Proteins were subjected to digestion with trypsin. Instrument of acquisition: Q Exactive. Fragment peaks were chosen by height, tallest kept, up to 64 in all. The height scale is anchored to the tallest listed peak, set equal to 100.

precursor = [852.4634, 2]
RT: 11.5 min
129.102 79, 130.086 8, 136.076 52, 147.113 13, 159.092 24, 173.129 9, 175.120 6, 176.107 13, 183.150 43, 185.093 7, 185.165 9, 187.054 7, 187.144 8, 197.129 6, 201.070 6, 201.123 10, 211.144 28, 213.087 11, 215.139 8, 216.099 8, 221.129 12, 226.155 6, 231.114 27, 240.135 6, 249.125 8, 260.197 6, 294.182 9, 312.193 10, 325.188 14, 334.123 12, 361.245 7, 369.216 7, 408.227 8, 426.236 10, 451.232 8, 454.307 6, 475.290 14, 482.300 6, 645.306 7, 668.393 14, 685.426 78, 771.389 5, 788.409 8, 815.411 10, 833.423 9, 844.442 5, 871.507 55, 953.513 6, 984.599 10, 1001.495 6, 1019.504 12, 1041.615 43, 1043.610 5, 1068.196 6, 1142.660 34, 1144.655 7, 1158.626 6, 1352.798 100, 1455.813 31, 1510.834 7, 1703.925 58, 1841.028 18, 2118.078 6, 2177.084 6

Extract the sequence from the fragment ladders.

The neutral mass is 1702.912 Da for the 2+ precursor at m/z 852.4634.

The y ladder begins at 19.018 (water plus a proton) and is read from the C-terminus:
y1 147.113: +128.095 = K
y2 260.197: +113.084 = L/I
y3 361.245: +101.048 = T
y4 475.290: +114.045 = N
y6 685.426: +210.136 = perhaps L/I + P (order unknown)
y7 871.507: +186.081 = W
y8 984.599: +113.092 = L/I
y9 1041.615: +57.016 = G
y10 1142.660: +101.045 = T
y12 1352.798: +210.138 = perhaps L/I + P (order unknown)
y13 1455.813: +103.015 = C
Gap between the last y ion and the whole peptide (MH+): 248.11 = perhaps F + T (order unknown)

b ladder, starting at 1.007 for a proton, read from the N-terminus:
b2 249.125: +248.118 = perhaps F + T (order unknown)
b ion 833.423: +584.298 = a gap of unknown composition
b ion 1019.504: +186.081 = W

Putting the steps together: (248.118 Da)C(210.138 Da)TGLW(210.136 Da)NTLK. This is not a full sequence. L stands for leucine or isoleucine, which have the same mass.

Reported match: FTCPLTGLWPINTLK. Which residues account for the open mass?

Gap 248.118 -> FT (248.116)
Gap 210.138 -> PL (210.137)
Gap 210.136 -> PI (210.137)
The peptide's calculated mass is 1702.912 Da.

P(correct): 0.99
Fragment assignments: 129.102 is y(1)-H2O, 130.086 is y(1)-NH3, 147.113 is y(1), 159.092 is imm. W, 183.150 is internal PL-CO, 187.144 is internal LT-CO, 197.129 is internal LT-H2O, 201.070 is internal CP, 211.144 is internal PL, 215.139 is internal LT, 216.099 is internal NT, 221.129 is a(2), 231.114 is b(2)-H2O, 249.125 is b(2), 260.197 is y(2), 294.182 is internal PLT-H2O, 312.193 is internal PLT, 325.188 is internal PIN, 334.123 is b(3)-H2O, 361.245 is y(3), 369.216 is internal PLTG, 426.236 is internal PINT, 475.290 is y(4), 482.300 is internal PLTGL, 645.306 is b(6)-H2O, 668.393 is y(6)-NH3, 685.426 is y(6), 815.411 is b(8)-H2O, 833.423 is b(8), 871.507 is y(7), 984.599 is y(8), 1001.495 is b(9)-H2O, 1019.504 is b(9), 1041.615 is y(9), 1142.660 is y(10), 1352.798 is y(12), 1455.813 is y(13), 1703.925 is precursor